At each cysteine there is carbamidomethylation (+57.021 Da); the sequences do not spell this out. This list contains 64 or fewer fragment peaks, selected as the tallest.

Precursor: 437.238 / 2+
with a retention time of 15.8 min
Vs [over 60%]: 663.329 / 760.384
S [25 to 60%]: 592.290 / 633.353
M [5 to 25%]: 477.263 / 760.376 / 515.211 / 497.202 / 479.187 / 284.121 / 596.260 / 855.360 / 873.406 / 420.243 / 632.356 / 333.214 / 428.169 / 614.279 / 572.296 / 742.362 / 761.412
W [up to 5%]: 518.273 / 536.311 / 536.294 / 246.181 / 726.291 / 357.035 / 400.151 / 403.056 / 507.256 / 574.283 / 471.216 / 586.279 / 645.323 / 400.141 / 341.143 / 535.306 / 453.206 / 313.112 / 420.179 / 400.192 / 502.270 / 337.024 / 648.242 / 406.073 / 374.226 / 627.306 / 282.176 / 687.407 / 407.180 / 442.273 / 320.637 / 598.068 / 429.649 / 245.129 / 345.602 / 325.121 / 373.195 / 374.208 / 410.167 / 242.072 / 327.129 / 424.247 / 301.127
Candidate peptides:
* LPADGSSVK | confident
Mods: none | Intensity explained: 57% | Cleavages seen: 7 of 8 | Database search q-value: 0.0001 | From protein: Threonine synthase (CCNA_03510, A0A0H3CCG0) | Location: 447-455 | Protein's organism: Caulobacter vibrioides | Observed mass: 872.461 Da | Order not shown by the fragments: V8-K9
Peak identities:
  246.18 y(2)
  333.21 y(3)
  420.24 y(4)
  477.26 y(5)
  592.29 y(6)
  663.33 y(7)
  760.38 y(8)
  282.18 b(3)
  574.28 y(6)-H2O
  645.32 y(7)-H2O
  742.36 y(8)-H2O
  284.12 PAD internal
  341.14 PADG internal
  515.21 PADGSS internal

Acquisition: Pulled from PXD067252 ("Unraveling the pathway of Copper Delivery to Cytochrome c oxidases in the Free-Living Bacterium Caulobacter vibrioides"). The sample was sourced from Caulobacter vibrioides NA1000. Recorded for this sample: strain: NA1000; material: whole cells. Enzymatic digestion was performed using trypsin. Measurements were performed with timsTOF Pro as the instrument.